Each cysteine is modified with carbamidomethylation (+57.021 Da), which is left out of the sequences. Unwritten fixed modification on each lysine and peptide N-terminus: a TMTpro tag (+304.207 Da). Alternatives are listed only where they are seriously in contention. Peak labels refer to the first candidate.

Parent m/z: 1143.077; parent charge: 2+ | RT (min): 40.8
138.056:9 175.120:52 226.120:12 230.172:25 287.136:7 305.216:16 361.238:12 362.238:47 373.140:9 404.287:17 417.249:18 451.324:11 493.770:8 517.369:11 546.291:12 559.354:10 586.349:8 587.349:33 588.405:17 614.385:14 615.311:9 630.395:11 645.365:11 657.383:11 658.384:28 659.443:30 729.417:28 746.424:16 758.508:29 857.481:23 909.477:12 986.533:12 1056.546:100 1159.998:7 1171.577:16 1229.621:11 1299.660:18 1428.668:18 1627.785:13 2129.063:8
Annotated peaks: y1 +R at 175.120 | y3 +LE at 417.249 | y4 +E at 546.291 | y5 +V at 645.365 | y6 +T at 746.424 | y7 +Y at 909.477 | y8 +F at 1056.546 | y9 +D at 1171.577 | y11 +EQ at 1428.668 | y13 +AQ at 1627.785 | b1 +G at 362.238 | b3 +PQ at 587.349 | b4 +A at 658.384 | b5 +A at 729.417 | b6 +Q at 857.481 | b7 +E at 986.533 | b9 +QD at 1229.621 | y2-17 at 287.136 | a3 at 559.354 | a4 at 630.395 | int(PQ) at 226.120 | int(EQD) at 373.140 | cleaved tag at 305.216
Putative peptide: GPQAAQEQDFYTVELER
Conf.: high, 99%
Modifications: only the fixed ones
Calculated monoisotopic mass: 2284.1296 Da
Matched intensity: 68%
Protein's organism: Mus musculus
Observed mass: 2284.139 Da

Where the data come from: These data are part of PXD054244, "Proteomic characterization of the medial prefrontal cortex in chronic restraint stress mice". Derived from Mus musculus. Experimental condition: material: medial prefrontal cortex. The protein sample was treated with trypsin for digestion. Acquired on Orbitrap Fusion Lumos.